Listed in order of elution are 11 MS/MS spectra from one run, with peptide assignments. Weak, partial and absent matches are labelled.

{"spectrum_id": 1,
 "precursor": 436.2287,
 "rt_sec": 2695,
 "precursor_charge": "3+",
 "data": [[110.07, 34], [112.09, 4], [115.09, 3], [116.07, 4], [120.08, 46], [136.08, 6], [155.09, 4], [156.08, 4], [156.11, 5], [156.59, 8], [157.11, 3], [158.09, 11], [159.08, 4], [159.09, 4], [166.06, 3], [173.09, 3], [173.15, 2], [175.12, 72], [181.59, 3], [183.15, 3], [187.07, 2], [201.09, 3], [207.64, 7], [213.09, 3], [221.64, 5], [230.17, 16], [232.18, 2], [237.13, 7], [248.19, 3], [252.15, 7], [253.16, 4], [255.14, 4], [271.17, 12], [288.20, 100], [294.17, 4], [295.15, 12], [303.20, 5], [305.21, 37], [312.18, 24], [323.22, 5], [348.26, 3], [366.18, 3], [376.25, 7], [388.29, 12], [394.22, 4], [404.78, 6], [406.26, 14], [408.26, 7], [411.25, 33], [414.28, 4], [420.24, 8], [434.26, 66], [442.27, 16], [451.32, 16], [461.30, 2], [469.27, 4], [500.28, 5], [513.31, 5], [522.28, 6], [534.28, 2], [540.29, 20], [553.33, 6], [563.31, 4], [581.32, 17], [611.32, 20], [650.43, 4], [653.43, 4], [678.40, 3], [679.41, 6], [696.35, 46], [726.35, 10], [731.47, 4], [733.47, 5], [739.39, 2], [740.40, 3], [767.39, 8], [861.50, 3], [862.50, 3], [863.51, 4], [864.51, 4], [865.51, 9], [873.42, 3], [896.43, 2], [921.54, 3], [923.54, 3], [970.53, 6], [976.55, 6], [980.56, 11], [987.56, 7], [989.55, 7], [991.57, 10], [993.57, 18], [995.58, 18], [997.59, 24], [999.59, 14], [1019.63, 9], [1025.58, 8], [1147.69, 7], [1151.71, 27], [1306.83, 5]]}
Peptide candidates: {"(+304.21)-EFN(+0.98)AEVHR": "99%"}
Chemical formula: C51[13C]7H88N14[15N]2O18
From protein: Large ribosomal subunit protein uL18 (Rpl5, P47962)
Residues: 189-196
Organism: Mus musculus
Residues the ladder does not order: none
Matched peaks: [(175.12, "y1"), (312.18, "y2"), (156.59, "y2++"), (411.25, "y3"), (540.29, "y4"), (611.32, "y5"), (726.35, "y6"), (873.42, "y7"), (434.26, "b1"), (581.32, "b2"), (696.35, "b3"), (767.39, "b4"), (896.43, "b5"), (157.11, "y1-H2O"), (158.09, "y1-NH3"), (294.17, "y2-H2O"), (295.15, "y2-NH3"), (394.22, "y3-NH3"), (522.28, "y4-H2O"), (563.31, "b2-H2O"), (406.26, "a1"), (553.33, "a2"), (739.39, "a4"), (159.08, "int(N(+0.98)A-CO)"), (173.09, "int(AE-CO)"), (187.07, "int(N(+0.98)A)"), (201.09, "int(AE)"), (237.13, "int(VH)"), (366.18, "int(EVH)"), (110.07, "immonium H"), (112.09, "immonium R-NH3"), (120.08, "immonium F"), (305.21, "intact tag")]

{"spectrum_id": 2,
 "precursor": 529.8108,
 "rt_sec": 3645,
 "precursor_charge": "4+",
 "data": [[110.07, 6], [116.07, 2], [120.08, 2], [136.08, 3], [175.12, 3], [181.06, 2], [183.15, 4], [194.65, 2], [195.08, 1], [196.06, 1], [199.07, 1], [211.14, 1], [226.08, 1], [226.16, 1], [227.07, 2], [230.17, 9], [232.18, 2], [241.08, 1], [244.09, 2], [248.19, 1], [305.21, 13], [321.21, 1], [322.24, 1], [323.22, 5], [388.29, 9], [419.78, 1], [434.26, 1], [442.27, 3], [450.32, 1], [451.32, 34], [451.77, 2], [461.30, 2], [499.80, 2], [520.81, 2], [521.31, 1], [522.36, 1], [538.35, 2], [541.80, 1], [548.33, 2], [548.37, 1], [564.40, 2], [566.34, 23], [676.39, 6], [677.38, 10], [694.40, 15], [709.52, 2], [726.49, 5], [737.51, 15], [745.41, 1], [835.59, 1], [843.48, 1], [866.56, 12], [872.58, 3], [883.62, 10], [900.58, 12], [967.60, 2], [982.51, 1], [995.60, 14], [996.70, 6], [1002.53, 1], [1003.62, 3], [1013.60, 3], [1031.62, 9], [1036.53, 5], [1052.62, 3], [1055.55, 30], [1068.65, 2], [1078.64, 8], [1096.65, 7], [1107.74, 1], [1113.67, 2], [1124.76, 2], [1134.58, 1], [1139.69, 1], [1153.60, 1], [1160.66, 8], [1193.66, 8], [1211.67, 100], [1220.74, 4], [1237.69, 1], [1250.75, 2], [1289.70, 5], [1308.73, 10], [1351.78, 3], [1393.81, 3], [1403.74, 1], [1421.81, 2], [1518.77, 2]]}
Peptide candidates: {"(+304.21)-K(+304.21)EETDPLQDK(+304.21) at M+1": "99%"}
Chemical formula: C74[13C]21H158N16[15N]6O30
From protein: Protein FAM210A (Fam210a, Q8BGY7)
Residues: 110-119
Organism: Mus musculus
Residues the ladder does not order: none
Matched peaks: [(451.32, "y1"), (226.16, "y1++"), (566.34, "y2"), (694.40, "y3"), (737.51, "b1"), (866.56, "b2"), (995.60, "b3"), (1096.65, "b4"), (1211.67, "b5"), (1308.73, "b6"), (1421.81, "b7"), (548.33, "y2-H2O"), (676.39, "y3-H2O"), (677.38, "y3-NH3"), (1078.64, "b4-H2O"), (1193.66, "b5-H2O"), (709.52, "a1"), (967.60, "a3"), (1068.65, "a4"), (1393.81, "a7"), (183.15, "int(PL-CO)"), (211.14, "int(PL)"), (244.09, "int(QD)"), (305.21, "intact tag")]

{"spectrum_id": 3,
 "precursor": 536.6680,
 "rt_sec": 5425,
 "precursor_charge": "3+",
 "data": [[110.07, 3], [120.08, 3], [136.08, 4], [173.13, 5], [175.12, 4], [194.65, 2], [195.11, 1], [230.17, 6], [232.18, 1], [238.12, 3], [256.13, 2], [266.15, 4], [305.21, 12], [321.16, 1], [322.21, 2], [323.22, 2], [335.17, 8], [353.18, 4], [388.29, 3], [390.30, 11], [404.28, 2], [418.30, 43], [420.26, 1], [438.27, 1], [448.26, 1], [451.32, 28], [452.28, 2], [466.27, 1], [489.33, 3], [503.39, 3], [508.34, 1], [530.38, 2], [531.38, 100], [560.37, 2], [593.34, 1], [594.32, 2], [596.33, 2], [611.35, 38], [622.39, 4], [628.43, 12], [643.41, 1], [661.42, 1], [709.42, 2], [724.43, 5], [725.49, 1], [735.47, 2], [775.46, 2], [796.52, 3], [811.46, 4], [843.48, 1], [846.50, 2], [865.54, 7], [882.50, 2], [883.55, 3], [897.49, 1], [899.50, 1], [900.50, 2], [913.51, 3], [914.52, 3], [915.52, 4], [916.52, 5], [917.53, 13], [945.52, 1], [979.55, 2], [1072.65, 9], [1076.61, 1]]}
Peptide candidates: {"(+304.21)-ILPPASLC(+57.02)K(+304.21) at M+1": "99%"}
Chemical formula: C61[13C]14H129N13[15N]4O18S
From protein: Pituitary tumor-transforming gene 1 protein-interacting protein (Pttg1ip, Q8R143)
Residues: 71-79
Organism: Mus musculus
Residues the ladder does not order: none
Matched peaks: [(451.32, "y1"), (611.35, "y2"), (724.43, "y3"), (811.46, "y4"), (882.50, "y5"), (979.55, "y6"), (1076.61, "y7"), (418.30, "b1"), (531.38, "b2"), (628.43, "b3"), (725.49, "b4"), (796.52, "b5"), (883.55, "b6"), (593.34, "y2-H2O"), (594.32, "y2-NH3"), (865.54, "b6-H2O"), (390.30, "a1"), (503.39, "a2"), (195.11, "int(PP)"), (238.12, "int(PAS-H2O)"), (256.13, "int(PAS)"), (266.15, "int(PPA)"), (353.18, "int(PPAS)"), (466.27, "int(PPASL)"), (305.21, "intact tag")]

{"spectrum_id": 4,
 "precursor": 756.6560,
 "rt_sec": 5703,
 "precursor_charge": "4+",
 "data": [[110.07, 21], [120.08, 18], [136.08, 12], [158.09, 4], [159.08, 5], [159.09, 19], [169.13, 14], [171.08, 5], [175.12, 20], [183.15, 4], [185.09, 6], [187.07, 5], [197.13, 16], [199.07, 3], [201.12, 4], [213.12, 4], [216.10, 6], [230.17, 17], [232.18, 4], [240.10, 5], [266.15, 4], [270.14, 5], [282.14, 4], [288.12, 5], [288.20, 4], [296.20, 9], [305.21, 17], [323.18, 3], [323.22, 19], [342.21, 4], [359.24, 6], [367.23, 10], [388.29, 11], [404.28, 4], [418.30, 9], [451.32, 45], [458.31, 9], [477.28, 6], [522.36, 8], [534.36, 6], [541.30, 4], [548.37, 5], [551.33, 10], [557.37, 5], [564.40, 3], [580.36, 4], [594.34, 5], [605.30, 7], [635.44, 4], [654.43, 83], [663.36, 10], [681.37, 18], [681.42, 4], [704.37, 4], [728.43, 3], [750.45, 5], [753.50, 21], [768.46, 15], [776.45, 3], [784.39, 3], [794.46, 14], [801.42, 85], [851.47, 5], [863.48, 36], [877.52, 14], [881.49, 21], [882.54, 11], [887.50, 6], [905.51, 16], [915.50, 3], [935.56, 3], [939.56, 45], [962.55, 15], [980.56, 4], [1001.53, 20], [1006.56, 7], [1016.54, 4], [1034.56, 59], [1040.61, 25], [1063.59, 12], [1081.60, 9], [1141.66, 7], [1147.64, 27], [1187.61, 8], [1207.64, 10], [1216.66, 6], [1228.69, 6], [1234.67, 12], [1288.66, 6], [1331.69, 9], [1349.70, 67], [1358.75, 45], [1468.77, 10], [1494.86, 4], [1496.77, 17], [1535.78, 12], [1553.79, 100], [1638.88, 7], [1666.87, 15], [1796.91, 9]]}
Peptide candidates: {"K(+304.21)TFSHELSDFGLESTTGEVPVVAIR": "99%"}
Chemical formula: C129[13C]7H216N32[15N]2O43
From protein: Protein disulfide-isomerase A3 (Pdia3, P27773)
Residues: 305-329
Organism: Mus musculus
Residues the ladder does not order: K1-T2
Matched peaks: [(175.12, "y1"), (288.20, "y2"), (359.24, "y3"), (458.31, "y4"), (557.37, "y5"), (654.43, "y6"), (753.50, "y7"), (882.54, "y8"), (939.56, "y9"), (1040.61, "y10"), (1141.66, "y11"), (1228.69, "y12"), (534.36, "b2"), (681.42, "b3"), (768.46, "b4"), (905.51, "b5"), (1034.56, "b6"), (1147.64, "b7"), (1234.67, "b8"), (1349.70, "b9"), (1496.77, "b10"), (1553.79, "b11"), (1666.87, "b12"), (158.09, "y1-NH3"), (342.21, "y3-NH3"), (750.45, "b4-H2O"), (887.50, "b5-H2O"), (1016.54, "b6-H2O"), (1216.66, "b8-H2O"), (1331.69, "b9-H2O"), (1535.78, "b11-H2O"), (877.52, "a5"), (1006.56, "a6"), (1468.77, "a10"), (1638.88, "a12"), (159.08, "int(TG)"), (169.13, "int(VP-CO)"), (187.07, "int(GE)"), (197.13, "int(VP)"), (201.12, "int(LS)"), (288.12, "int(TGE)"), (296.20, "int(VPV)"), (367.23, "int(PVVA)"), (110.07, "immonium H"), (120.08, "immonium F"), (305.21, "intact tag")]

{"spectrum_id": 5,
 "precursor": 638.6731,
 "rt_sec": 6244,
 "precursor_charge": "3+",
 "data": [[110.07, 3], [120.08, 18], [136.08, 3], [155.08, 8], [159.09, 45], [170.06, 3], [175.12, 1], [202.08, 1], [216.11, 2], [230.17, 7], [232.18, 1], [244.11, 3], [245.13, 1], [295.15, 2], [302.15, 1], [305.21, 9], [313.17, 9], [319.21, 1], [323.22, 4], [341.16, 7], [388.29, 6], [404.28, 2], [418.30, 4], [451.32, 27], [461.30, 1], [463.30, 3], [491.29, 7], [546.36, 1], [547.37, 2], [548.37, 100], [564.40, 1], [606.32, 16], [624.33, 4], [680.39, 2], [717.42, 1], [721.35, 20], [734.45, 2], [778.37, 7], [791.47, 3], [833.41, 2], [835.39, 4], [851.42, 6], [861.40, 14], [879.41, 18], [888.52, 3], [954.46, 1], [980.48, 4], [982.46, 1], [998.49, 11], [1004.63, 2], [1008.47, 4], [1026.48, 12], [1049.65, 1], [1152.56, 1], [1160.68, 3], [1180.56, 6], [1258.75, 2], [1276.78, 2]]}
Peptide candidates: {"(+304.21)-WDN(+0.98)GTFPGWPK(+304.21)": "99%"}
Chemical formula: C79[13C]14H130N16[15N]4O23
From protein: Splicing factor 3A subunit 3 (Sf3a3, Q9D554)
Residues: 221-231
Organism: Mus musculus
Residues the ladder does not order: none
Matched peaks: [(451.32, "y1"), (548.37, "y2"), (734.45, "y3"), (791.47, "y4"), (888.52, "y5"), (491.29, "b1"), (606.32, "b2"), (721.35, "b3"), (778.37, "b4"), (879.41, "b5"), (1026.48, "b6"), (1180.56, "b8"), (717.42, "y3-NH3"), (861.40, "b5-H2O"), (1008.47, "b6-H2O"), (463.30, "a1"), (851.42, "a5"), (998.49, "a6"), (1152.56, "a8"), (155.08, "int(PG)"), (216.11, "int(GW-CO)"), (244.11, "int(GW)"), (245.13, "int(FP)"), (302.15, "int(FPG)"), (341.16, "int(PGW)"), (120.08, "immonium F"), (159.09, "immonium W"), (305.21, "intact tag")]

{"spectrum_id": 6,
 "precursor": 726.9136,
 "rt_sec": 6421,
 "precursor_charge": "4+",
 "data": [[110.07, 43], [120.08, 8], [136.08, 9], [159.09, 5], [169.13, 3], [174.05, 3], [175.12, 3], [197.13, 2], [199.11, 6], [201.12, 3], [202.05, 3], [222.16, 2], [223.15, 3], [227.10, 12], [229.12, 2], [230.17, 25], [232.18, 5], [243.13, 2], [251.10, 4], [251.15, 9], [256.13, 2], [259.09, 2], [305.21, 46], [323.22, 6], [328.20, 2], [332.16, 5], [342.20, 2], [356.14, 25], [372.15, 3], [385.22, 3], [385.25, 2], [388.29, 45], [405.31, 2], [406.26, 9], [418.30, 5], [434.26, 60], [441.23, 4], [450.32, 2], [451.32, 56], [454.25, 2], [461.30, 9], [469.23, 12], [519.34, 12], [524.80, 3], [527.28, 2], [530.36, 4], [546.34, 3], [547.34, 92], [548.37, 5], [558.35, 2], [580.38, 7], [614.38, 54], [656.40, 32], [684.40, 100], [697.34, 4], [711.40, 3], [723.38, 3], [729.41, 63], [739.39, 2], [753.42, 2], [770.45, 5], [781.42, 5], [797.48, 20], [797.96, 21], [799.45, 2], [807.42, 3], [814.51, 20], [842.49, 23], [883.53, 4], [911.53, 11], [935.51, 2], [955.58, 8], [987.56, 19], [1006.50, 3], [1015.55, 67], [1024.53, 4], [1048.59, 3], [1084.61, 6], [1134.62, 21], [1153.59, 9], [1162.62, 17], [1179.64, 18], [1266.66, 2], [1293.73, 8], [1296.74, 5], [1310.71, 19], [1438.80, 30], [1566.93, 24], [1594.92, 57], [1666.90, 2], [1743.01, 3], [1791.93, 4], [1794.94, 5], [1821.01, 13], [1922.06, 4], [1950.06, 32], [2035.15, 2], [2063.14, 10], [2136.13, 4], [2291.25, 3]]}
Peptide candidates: {"(+304.21)-EIHLW(+31.99)FK(+304.21)PEELIDYK(+304.21)": "90%"}
Chemical formula: C119[13C]21H213N23[15N]6O36
Residues the ladder does not order: P8-E9
Matched peaks: [(451.32, "y1"), (614.38, "y2"), (729.41, "y3"), (842.49, "y4"), (955.58, "y5"), (1084.61, "y6"), (1310.71, "y8"), (1743.01, "y9"), (1179.64, "y13++"), (434.26, "b1"), (547.34, "b2"), (684.40, "b3"), (797.48, "b4"), (1015.55, "b5"), (1162.62, "b6"), (1594.92, "b7"), (797.96, "b7++"), (1821.01, "b9"), (1950.06, "b10"), (2063.14, "b11"), (2291.25, "b13"), (711.40, "y3-H2O"), (406.26, "a1"), (519.34, "a2"), (656.40, "a3"), (987.56, "a5"), (1134.62, "a6"), (1566.93, "a7"), (1922.06, "a10"), (2035.15, "a11"), (199.11, "int(PE-CO)"), (201.12, "int(ID-CO)"), (223.15, "int(IH-CO)"), (227.10, "int(PE)"), (229.12, "int(ID)"), (243.13, "int(EL)"), (251.15, "int(IH)"), (259.09, "int(EE)"), (332.16, "int(LW(+31.99))"), (342.20, "int(LID)"), (356.14, "int(PEE)"), (469.23, "int(PEEL)"), (530.36, "int(K(+304.21)P)"), (580.38, "int(FK(+304.21))"), (697.34, "int(PEELID)"), (911.53, "int(LW(+31.99)FK(+304.21))"), (110.07, "immonium H"), (120.08, "immonium F"), (136.08, "immonium Y"), (159.09, "immonium W"), (305.21, "intact tag")]

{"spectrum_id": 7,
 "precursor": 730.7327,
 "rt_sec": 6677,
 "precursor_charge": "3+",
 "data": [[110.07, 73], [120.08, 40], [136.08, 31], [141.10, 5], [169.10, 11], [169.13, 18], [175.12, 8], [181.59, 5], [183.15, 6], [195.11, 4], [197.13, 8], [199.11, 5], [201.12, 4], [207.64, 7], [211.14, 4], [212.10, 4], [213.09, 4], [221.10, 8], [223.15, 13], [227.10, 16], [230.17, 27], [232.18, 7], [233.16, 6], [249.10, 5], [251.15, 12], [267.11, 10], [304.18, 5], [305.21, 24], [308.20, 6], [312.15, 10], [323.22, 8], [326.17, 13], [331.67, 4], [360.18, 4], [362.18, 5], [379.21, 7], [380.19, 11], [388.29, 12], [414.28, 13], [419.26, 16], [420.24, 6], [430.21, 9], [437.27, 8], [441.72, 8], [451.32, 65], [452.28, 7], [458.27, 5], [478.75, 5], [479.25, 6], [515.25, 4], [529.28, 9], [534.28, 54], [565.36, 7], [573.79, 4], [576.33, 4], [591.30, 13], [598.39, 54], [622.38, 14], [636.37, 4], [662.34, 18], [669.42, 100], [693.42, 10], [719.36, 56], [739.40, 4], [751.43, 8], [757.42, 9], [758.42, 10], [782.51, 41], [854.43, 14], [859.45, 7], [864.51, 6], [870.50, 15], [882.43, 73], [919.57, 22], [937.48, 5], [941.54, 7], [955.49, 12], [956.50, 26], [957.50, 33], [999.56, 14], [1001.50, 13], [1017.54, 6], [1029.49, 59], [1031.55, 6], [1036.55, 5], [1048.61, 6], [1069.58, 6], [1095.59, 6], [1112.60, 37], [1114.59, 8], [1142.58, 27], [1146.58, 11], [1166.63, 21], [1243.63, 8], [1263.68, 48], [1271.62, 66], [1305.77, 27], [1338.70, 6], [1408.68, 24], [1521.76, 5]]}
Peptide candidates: {"(+304.21)-NN(+0.98)GAGYFLEHLAFK(+304.21)": "90%", "(+304.21)-N(+0.98)NGAGYFLEHLAFK(+304.21)": "5%"}
Too few site-determining ions to place the modification firmly.
Chemical formula: C90[13C]14H154N20[15N]4O27
From protein: Cytochrome b-c1 complex subunit 1, mitochondrial (Uqcrc1, Q9CZ13)
Residues: 86-99
Organism: Mus musculus
Residues the ladder does not order: none
Matched peaks under the best match: [(451.32, "y1"), (598.39, "y2"), (669.42, "y3"), (782.51, "y4"), (919.57, "y5"), (1048.61, "y6"), (419.26, "b1"), (534.28, "b2"), (591.30, "b3"), (662.34, "b4"), (719.36, "b5"), (882.43, "b6"), (1029.49, "b7"), (1142.58, "b8"), (1271.62, "b9"), (1408.68, "b10"), (1521.76, "b11"), (854.43, "a6"), (1001.50, "a7"), (1114.59, "a8"), (1243.63, "a9"), (1095.59, "precursor++"), (223.15, "int(HL-CO)"), (249.10, "int(EH-H2O)"), (251.15, "int(HL)"), (267.11, "int(EH)"), (362.18, "int(LEH-H2O)"), (380.19, "int(LEH)"), (110.07, "immonium H"), (120.08, "immonium F"), (136.08, "immonium Y"), (305.21, "intact tag")]

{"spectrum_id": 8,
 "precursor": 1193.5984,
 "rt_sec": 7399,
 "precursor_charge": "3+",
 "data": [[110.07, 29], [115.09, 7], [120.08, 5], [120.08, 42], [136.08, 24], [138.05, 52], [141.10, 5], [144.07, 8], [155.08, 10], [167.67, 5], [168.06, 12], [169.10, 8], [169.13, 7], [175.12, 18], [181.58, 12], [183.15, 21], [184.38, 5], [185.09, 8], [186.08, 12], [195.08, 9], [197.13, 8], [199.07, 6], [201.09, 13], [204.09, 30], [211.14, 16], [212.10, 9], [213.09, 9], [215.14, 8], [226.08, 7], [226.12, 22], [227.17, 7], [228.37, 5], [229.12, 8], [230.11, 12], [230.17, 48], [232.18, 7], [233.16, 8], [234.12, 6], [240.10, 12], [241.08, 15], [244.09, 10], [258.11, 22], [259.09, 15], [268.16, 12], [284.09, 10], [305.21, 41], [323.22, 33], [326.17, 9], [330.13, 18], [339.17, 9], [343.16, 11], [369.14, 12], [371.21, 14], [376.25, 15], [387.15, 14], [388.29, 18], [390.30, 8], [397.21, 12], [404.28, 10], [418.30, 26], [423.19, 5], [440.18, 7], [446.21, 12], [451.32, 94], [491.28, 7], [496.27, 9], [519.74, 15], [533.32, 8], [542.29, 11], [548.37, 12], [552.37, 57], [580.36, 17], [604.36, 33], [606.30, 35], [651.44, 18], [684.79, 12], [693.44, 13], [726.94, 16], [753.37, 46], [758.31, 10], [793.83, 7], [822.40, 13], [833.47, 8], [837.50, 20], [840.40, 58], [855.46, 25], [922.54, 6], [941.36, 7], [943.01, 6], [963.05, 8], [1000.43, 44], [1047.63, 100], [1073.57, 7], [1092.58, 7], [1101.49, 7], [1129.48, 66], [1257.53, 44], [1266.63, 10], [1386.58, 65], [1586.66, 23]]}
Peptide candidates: {"(+304.21)-ADDFSC(+57.02)EQEEAFLLAEEEIPLGEVTK(+304.21) at M+1": "99%"}
Chemical formula: C145[13C]14H247N31[15N]4O55S
From protein: Next to BRCA1 gene 1 protein (Nbr1, P97432)
Residues: 501-526
Organism: Mus musculus
Residues the ladder does not order: E10-A11, F12-I19, P20-L21, G22-E23
Matched peaks: [(451.32, "y1"), (552.37, "y2"), (651.44, "y3"), (837.50, "y5"), (1047.63, "y7"), (376.25, "b1"), (491.28, "b2"), (606.30, "b3"), (753.37, "b4"), (840.40, "b5"), (1000.43, "b6"), (1129.48, "b7"), (1257.53, "b8"), (1386.58, "b9"), (1586.66, "b11"), (822.40, "b5-H2O"), (1101.49, "a7"), (183.15, "int(IP-CO)"), (201.09, "int(EA)"), (211.14, "int(IP)"), (227.17, "int(LL)"), (229.12, "int(EV)"), (230.11, "int(EQ-CO)"), (240.10, "int(EQ-H2O)"), (241.08, "int(EE-H2O)"), (258.11, "int(EQ)"), (259.09, "int(EE)"), (268.16, "int(PLG)"), (330.13, "int(EEA)"), (369.14, "int(EQE-H2O)"), (387.15, "int(EQE)"), (397.21, "int(PLGE)"), (496.27, "int(PLGEV)"), (120.08, "immonium F"), (305.21, "intact tag")]

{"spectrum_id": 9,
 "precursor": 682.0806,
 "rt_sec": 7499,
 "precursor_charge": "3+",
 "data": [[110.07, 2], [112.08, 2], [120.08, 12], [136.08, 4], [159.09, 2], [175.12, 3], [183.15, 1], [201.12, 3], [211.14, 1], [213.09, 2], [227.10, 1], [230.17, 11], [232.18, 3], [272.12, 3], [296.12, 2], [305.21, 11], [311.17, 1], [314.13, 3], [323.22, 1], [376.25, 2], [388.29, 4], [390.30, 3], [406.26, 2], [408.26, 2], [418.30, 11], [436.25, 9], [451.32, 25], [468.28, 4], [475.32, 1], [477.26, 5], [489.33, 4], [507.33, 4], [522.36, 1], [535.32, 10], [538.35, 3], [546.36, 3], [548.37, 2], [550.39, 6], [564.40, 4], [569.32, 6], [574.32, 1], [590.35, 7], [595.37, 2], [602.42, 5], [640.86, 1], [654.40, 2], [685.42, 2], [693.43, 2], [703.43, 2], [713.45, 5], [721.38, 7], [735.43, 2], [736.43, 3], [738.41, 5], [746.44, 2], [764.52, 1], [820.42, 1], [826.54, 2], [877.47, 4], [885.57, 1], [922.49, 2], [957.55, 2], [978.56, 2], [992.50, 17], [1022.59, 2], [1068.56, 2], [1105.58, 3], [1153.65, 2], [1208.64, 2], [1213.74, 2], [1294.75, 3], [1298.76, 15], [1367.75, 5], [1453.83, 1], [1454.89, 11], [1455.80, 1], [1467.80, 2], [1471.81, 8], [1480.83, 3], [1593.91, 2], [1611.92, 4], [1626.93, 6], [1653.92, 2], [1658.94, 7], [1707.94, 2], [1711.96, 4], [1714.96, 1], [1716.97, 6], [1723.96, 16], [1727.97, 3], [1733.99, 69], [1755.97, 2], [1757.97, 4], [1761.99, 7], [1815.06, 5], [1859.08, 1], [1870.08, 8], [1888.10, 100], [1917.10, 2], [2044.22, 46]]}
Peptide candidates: unidentified

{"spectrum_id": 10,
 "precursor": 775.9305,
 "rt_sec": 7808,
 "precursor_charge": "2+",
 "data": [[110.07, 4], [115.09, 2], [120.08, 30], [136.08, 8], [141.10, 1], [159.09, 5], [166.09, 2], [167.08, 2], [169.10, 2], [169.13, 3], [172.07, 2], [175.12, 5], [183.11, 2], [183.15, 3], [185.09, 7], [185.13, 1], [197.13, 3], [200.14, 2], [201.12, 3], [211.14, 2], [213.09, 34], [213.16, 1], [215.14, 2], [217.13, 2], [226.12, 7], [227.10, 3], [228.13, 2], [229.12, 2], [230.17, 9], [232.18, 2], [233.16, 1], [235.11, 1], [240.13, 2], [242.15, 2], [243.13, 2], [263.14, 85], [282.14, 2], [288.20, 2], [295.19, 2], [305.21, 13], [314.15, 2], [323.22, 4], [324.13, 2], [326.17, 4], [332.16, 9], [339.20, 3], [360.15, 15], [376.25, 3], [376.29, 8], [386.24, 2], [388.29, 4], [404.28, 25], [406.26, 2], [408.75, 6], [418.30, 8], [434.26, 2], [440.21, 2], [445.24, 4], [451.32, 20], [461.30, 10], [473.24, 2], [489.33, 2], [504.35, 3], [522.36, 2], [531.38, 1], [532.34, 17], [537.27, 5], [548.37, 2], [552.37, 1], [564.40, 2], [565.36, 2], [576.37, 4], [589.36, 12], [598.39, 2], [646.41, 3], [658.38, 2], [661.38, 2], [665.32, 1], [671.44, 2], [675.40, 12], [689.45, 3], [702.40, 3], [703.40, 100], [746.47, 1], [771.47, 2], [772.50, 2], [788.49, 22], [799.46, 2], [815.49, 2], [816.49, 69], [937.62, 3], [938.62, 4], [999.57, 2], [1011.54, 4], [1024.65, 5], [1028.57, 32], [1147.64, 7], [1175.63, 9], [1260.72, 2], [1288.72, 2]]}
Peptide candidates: {"(+304.21)-VGAGNLPDFLPF": "99%"}
Chemical formula: C68[13C]7H112N14[15N]2O19
From protein: Cullin-associated NEDD8-dissociated protein 2 (Cand2, Q6ZQ73)
Residues: 887-898
Organism: Mus musculus
Residues the ladder does not order: P7-D8
Matched peaks: [(166.09, "y1"), (263.14, "y2"), (404.28, "b1"), (461.30, "b2"), (532.34, "b3"), (589.36, "b4"), (703.40, "b5"), (816.49, "b6"), (1028.57, "b8"), (1175.63, "b9"), (1288.72, "b10"), (799.46, "b6-NH3"), (1011.54, "b8-NH3"), (376.29, "a1"), (504.35, "a3"), (788.49, "a6"), (1147.64, "a9"), (1260.72, "a10"), (172.07, "int(GN)"), (183.15, "int(LP-CO)"), (185.09, "int(PD-CO)"), (200.14, "int(NL-CO)"), (211.14, "int(LP)"), (213.09, "int(PD)"), (228.13, "int(NL)"), (326.17, "int(LPD)"), (360.15, "int(PDF)"), (440.21, "int(NLPD)"), (473.24, "int(LPDF)"), (120.08, "immonium F"), (305.21, "intact tag")]

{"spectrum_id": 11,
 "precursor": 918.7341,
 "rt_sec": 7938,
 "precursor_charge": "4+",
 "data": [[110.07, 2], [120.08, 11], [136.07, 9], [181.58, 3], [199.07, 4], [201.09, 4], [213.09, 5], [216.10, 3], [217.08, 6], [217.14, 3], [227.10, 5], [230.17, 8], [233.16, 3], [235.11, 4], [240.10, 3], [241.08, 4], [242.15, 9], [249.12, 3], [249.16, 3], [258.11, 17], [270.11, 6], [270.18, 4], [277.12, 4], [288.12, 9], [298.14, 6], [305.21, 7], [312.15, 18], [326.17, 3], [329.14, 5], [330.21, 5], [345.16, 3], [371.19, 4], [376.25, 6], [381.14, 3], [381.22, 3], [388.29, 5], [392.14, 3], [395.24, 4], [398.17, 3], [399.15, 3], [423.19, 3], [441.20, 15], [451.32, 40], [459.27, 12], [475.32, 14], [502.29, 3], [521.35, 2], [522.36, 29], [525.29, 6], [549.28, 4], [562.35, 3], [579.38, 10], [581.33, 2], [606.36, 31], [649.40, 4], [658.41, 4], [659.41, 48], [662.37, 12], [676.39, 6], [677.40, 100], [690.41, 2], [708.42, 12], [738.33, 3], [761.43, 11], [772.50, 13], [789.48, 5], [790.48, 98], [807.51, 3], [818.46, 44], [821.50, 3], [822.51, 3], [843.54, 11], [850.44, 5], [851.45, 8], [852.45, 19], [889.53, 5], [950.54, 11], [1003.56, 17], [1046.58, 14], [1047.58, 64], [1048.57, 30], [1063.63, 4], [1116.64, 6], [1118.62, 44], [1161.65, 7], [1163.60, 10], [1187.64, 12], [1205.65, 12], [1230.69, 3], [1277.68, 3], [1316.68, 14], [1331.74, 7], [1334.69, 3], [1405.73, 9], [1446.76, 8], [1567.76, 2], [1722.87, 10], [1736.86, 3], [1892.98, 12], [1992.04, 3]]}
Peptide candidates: {"(+304.21)-DELVGVMIFSTMEPEAPDLDLIEIEQK(+304.21) at M+2": "90%"}
Chemical formula: C151[13C]14H267N31[15N]4O53S2
From protein: Sorting nexin-9 (Snx9, Q91VH2)
Residues: 372-398
Organism: Mus musculus
Residues the ladder does not order: D1-E2, V6-M7, F9-L21
Matched peaks: [(451.32, "y1"), (579.38, "y2"), (708.42, "y3"), (821.50, "y4"), (950.54, "y5"), (1063.63, "y6"), (549.28, "b2"), (662.37, "b3"), (761.43, "b4"), (818.46, "b5"), (1048.57, "b7"), (1161.65, "b8"), (562.35, "y2-NH3"), (690.41, "y3-H2O"), (120.08, "immonium F"), (305.21, "intact tag"), (822.51, "y4 isotope")]

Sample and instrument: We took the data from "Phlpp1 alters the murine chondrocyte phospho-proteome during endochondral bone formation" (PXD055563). The specimen is from Mus musculus. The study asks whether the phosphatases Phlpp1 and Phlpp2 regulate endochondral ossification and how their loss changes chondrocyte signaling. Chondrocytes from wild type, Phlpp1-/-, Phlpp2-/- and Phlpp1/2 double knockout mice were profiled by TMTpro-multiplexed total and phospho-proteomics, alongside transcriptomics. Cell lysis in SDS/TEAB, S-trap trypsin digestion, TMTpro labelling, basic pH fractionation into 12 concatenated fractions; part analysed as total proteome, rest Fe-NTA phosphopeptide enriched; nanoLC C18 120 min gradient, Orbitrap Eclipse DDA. Recorded for this sample: material: chondrocytes; extract: total protein (unenriched); fraction: 11. Digestion enzyme: trypsin.